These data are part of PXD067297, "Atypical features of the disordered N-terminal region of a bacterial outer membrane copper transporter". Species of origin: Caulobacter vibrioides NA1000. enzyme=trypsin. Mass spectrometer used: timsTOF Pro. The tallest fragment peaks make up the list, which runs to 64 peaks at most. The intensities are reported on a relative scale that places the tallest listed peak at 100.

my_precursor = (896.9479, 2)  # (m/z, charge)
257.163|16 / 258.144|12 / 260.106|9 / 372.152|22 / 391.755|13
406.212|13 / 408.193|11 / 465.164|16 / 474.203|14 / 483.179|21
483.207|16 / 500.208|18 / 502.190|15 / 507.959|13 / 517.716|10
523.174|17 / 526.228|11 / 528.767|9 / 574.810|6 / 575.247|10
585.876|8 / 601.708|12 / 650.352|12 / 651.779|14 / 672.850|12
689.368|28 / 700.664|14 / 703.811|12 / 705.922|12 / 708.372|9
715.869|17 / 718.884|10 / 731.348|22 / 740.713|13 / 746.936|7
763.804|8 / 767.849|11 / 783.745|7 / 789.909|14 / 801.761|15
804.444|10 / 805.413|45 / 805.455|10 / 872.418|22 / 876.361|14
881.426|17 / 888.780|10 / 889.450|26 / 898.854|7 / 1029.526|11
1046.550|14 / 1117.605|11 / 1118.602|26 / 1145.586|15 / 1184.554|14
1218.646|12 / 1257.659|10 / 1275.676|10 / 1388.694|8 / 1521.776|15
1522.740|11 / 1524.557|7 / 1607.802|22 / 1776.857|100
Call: NASGSTGTAELRLEMQK - near certain
Calculated monoisotopic mass: 1791.8785 Da | Backbone bonds with an ion: 8 of 16 | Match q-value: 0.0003
What each peak is:
y2-18	257.16
y2-17	258.14
y3	406.21
b6-18	500.21
b7	575.25
y6	804.44
b10	876.36
y8-17	1029.53
y8	1046.55
y9	1117.61
y10	1218.65
y11-18	1257.66
y11	1275.68
y15	1607.80